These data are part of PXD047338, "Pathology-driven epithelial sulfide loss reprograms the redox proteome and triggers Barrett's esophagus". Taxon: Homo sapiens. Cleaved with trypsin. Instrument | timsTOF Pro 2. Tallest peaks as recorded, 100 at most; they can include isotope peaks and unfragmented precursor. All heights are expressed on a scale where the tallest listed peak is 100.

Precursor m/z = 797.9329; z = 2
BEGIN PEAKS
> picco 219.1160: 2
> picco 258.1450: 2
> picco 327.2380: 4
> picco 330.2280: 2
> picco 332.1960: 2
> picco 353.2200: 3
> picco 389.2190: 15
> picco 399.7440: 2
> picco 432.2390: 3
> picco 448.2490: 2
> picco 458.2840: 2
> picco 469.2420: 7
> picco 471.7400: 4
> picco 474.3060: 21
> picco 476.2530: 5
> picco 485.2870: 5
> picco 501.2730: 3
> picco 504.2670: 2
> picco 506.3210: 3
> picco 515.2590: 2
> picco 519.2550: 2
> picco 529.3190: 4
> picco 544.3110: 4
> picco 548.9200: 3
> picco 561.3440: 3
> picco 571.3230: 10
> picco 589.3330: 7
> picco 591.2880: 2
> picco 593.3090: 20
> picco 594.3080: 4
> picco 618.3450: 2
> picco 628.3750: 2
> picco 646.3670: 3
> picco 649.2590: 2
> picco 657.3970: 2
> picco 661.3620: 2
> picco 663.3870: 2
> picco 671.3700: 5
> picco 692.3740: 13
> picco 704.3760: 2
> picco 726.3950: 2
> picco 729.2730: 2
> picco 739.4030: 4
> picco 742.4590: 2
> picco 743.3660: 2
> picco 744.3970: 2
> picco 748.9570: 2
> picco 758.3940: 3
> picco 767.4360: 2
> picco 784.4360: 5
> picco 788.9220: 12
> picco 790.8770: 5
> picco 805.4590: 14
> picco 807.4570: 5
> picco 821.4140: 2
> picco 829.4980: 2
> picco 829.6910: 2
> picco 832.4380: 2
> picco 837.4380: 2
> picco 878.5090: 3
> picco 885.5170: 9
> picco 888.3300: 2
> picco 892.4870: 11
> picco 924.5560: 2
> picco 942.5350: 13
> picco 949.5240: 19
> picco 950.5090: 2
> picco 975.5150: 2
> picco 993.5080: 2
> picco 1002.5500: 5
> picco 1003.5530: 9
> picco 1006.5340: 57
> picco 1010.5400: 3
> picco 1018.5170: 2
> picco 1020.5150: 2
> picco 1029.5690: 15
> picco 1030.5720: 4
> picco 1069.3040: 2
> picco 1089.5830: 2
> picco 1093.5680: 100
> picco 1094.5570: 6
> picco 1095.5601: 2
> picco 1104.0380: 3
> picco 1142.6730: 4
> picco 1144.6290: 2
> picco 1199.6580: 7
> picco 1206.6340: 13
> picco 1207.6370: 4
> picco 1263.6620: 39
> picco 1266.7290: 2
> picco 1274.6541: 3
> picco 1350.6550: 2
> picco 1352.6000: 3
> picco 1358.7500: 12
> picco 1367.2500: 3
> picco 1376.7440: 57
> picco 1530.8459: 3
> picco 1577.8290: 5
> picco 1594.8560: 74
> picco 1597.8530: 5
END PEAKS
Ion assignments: 593.3090 [y5], 692.3740 [y6], 805.4590 [y7], 892.4870 [y8], 949.5240 [y9], 1006.5340 [y10], 1093.5680 [y11], 1206.6340 [y12], 1263.6620 [y13], 1376.7440 [y14], 219.1160 [b2], 332.1960 [b3], 389.2190 [b4], 589.3330 [b6], 646.3670 [b7], 1002.5500 [b11], 1089.5830 [b12], 628.3750 [y6-CH4SO], 885.5170 [y9-CH4SO], 942.5350 [y10-CH4SO], 1029.5690 [y11-CH4SO], 1358.7500 [y14-H2O], 571.3230 [b6-H2O], 788.9220 [parent-H2O^2], 1594.8560 [parent], 258.1450 [internal GLS], 594.3080 [y5 iso1], 1030.5720 [y11-CH4SO iso1], 1207.6370 [y12 iso1]
Best candidate: FALGLSGGSLVSM[+15.9949]LAR
Estimated confidence: 99%
Next best: none
Theoretical neutral mass: 1593.8549 Da | Error: -2.3 ppm | Intensity explained: 70% | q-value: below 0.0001 | Protein match: 6-phosphogluconolactonase (PGLS, O95336) | Protein positions: 41-56 | Organism: Homo sapiens | Order not shown by the fragments: F1-A2, M13-R16